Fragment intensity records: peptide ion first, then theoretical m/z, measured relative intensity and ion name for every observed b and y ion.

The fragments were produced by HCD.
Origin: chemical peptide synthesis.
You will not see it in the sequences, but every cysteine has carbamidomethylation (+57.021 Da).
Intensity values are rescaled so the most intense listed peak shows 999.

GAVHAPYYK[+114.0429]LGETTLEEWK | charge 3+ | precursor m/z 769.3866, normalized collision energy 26
    147.11; 90 (y1)
    228.13; 80 (b3)
    333.19; 170 (y2)
    365.19; 170 (b4)
    436.23; 460 (b5)
    462.23; 120 (y3)
    551.28; 340 (b9++)
    591.28; 160 (y4)
    603.31; 90 (y10++)
    607.82; 310 (b10++)
    696.35; 220 (b7)
    700.85; 150 (b12++)
    704.36; 130 (y5)
    724.38; 130 (y11++)
    751.38; 260 (b13++)
    805.41; 200 (y6)
    805.91; 80 (y12++)
    859.41; 539 (b8)
    906.46; 340 (y7)
    935.96; 250 (y14++)
    971.48; 170 (y15++)
    987.48; 140 (b17++)
    1035.50; 220 (y8)
    1040.01; 130 (y16++)
    1092.52; 999 (y9)
    1101.55; 130 (b9)
    1205.60; 390 (y10)

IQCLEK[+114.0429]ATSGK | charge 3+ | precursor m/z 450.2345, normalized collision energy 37
    147.11; 350 (y1)
    204.13; 639 (y2)
    242.15; 430 (b2)
    291.17; 819 (y3)
    353.20; 30 (y6++)
    392.21; 859 (y4)
    402.18; 420 (b3)
    463.25; 999 (y5)
    474.26; 40 (y8++)
    515.26; 30 (b4)
    554.28; 30 (y9++)
    644.31; 30 (b5)
    705.39; 350 (y6)
    834.43; 290 (y7)
    947.52; 130 (y8)
    1107.55; 30 (y9)

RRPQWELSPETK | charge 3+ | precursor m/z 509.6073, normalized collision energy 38
    147.11; 645 (y1)
    157.11; 21 (b2++)
    248.16; 614 (y2)
    269.66; 21 (b4++)
    313.21; 73 (b2)
    362.70; 31 (b5++)
    377.20; 10 (y3)
    410.26; 31 (b3)
    427.23; 656 (b6++)
    474.26; 125 (y4)
    483.77; 323 (b7++)
    527.28; 999 (b8++)
    538.32; 10 (b4)
    561.29; 73 (y5)
    575.81; 114 (b9++)
    640.33; 895 (b10++)
    674.37; 31 (y6)
    690.85; 52 (b11++)
    803.41; 10 (y7)
    853.44; 21 (b6)
    966.53; 21 (b7)

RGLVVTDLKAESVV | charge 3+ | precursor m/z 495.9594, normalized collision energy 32
    118.09; 999 (y1)
    217.15; 60 (y2)
    263.18; 20 (b5++)
    313.70; 20 (b6++)
    327.21; 70 (b3)
    426.28; 440 (b4)
    427.76; 20 (b8++)
    491.81; 20 (b9++)
    525.35; 400 (b5)
    527.32; 200 (b10++)
    591.85; 160 (b11++)
    632.36; 40 (y6)
    635.36; 220 (b12++)
    684.90; 50 (b13++)
    741.43; 729 (b7)
    854.51; 669 (b8)
    860.47; 20 (y8)
    961.52; 20 (y9)
    982.60; 130 (b9)
    1053.64; 20 (b10)
    1182.68; 30 (b11)

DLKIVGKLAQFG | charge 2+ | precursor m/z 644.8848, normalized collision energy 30
    223.11; 411 (y2)
    229.12; 147 (b2)
    332.19; 382 (y6++)
    351.17; 118 (y3)
    357.21; 470 (b3)
    422.20; 59 (y4)
    470.30; 999 (b4)
    530.83; 676 (y10++)
    533.83; 118 (b10++)
    535.29; 59 (y5)
    569.37; 382 (b5)
    587.37; 235 (y11++)
    607.37; 59 (b11++)
    626.39; 59 (b6)
    663.38; 88 (y6)
    720.40; 617 (y7)
    754.48; 59 (b7)
    819.47; 940 (y8)
    867.57; 59 (b8)
    932.56; 558 (y9)
    938.60; 88 (b9)
    1060.65; 88 (y10)
    1066.66; 118 (b10)

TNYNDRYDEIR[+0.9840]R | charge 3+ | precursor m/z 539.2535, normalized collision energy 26
    175.12; 50 (y1)
    216.10; 310 (b2)
    332.20; 40 (y2)
    379.16; 30 (b3)
    445.29; 50 (y3)
    504.76; 50 (y7++)
    562.28; 130 (y8++)
    574.33; 60 (y4)
    619.30; 320 (y9++)
    689.36; 40 (y5)
    700.83; 999 (y10++)
    757.85; 220 (y11++)
    764.33; 20 (b6)
    852.42; 10 (y6)

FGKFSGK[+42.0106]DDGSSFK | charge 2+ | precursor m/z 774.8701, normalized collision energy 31
    147.11; 170 (y1)
    205.10; 20 (b2)
    294.18; 160 (y2)
    333.19; 240 (b3)
    381.21; 160 (y3)
    468.25; 60 (y4)
    480.26; 519 (b4)
    525.27; 390 (y5)
    567.29; 110 (b5)
    624.31; 20 (b6)
    640.29; 220 (y6)
    672.83; 430 (y12++)
    701.34; 370 (y13++)
    755.32; 240 (y7)
    794.42; 80 (b7)
    909.45; 50 (b8)
    925.43; 80 (y8)
    982.45; 450 (y9)
    1024.47; 90 (b9)
    1069.48; 999 (y10)
    1168.53; 20 (b11)
    1216.55; 949 (y11)
    1255.56; 30 (b12)
    1344.64; 20 (y12)
    1402.63; 50 (b13)

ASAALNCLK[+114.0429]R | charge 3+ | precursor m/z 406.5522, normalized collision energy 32
    159.08; 500 (b2)
    175.12; 569 (y1)
    230.11; 230 (b3)
    301.15; 90 (b4)
    345.69; 60 (y4++)
    417.26; 430 (y2)
    459.25; 90 (y6++)
    530.34; 380 (y3)
    690.37; 679 (y4)
    804.41; 999 (y5)
    917.50; 270 (y6)

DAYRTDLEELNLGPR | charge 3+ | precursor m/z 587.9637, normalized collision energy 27
    175.12; 40 (y1)
    187.07; 120 (b2)
    221.64; 20 (y4++)
    272.17; 170 (y2)
    278.66; 40 (y5++)
    329.19; 949 (y3)
    335.21; 70 (y6++)
    361.66; 60 (b6++)
    399.73; 10 (y7++)
    418.20; 70 (b7++)
    442.28; 480 (y4)
    464.25; 20 (y8++)
    482.72; 170 (b8++)
    506.24; 40 (b4)
    547.24; 250 (b9++)
    556.32; 999 (y5)
    603.79; 60 (b10++)
    607.28; 40 (b5)
    660.81; 40 (b11++)
    669.40; 390 (y6)
    706.88; 30 (y12++)
    717.35; 100 (b12++)
    722.31; 350 (b6)
    788.41; 240 (y13++)
    798.45; 360 (y7)
    835.39; 390 (b7)
    927.49; 100 (y8)
    964.44; 380 (b8)
    1093.48; 539 (b9)
    1206.56; 70 (b10)
    1320.61; 50 (b11)

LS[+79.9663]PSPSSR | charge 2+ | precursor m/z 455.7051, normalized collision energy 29
    175.12; 40 (y1)
    223.62; 190 (y4++)
    262.15; 10 (y2)
    281.09; 300 (b2)
    315.66; 290 (y6++)
    349.18; 70 (y3)
    446.24; 879 (y4)
    533.27; 669 (y5)
    630.32; 999 (y6)
    797.32; 40 (y7)

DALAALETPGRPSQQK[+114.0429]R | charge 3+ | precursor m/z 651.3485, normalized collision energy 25
    187.07; 140 (b2)
    300.16; 310 (b3)
    371.19; 220 (b4)
    442.23; 190 (b5)
    507.28; 10 (y7++)
    535.79; 10 (y8++)
    555.31; 60 (b6)
    584.32; 320 (y9++)
    634.84; 390 (y10++)
    684.36; 20 (b7)
    699.37; 719 (y11++)
    755.91; 779 (y12++)
    785.40; 20 (b8)
    791.43; 999 (y13++)
    826.95; 889 (y14++)
    857.46; 30 (y6)
    883.49; 100 (y15++)

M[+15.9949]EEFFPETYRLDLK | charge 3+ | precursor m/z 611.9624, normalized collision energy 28
    147.11; 170 (y1)
    260.20; 929 (y2)
    277.09; 330 (b2)
    375.22; 10 (y3)
    406.13; 270 (b3)
    454.76; 50 (y7++)
    519.28; 20 (y8++)
    553.20; 110 (b4)
    567.81; 999 (y9++)
    641.35; 440 (y10++)
    700.26; 60 (b5)
    714.88; 420 (y11++)
    779.40; 410 (y12++)
    787.85; 60 (b12++)
    807.47; 20 (y6)
    843.92; 110 (y13++)
    908.52; 50 (y7)
    1037.56; 20 (y8)
    1134.62; 180 (y9)
    1281.68; 20 (y10)

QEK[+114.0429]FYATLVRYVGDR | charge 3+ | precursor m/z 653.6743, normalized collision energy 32
    175.12; 220 (y1)
    258.11; 20 (b2)
    347.17; 20 (y3)
    383.20; 20 (y6++)
    432.74; 20 (y7++)
    446.24; 20 (y4)
    489.28; 60 (y8++)
    500.25; 40 (b3)
    539.80; 110 (y9++)
    575.32; 460 (y10++)
    609.30; 60 (y5)
    656.85; 869 (y11++)
    730.39; 999 (y12++)
    851.46; 230 (y13++)
    892.95; 20 (b14++)
    915.98; 60 (y14++)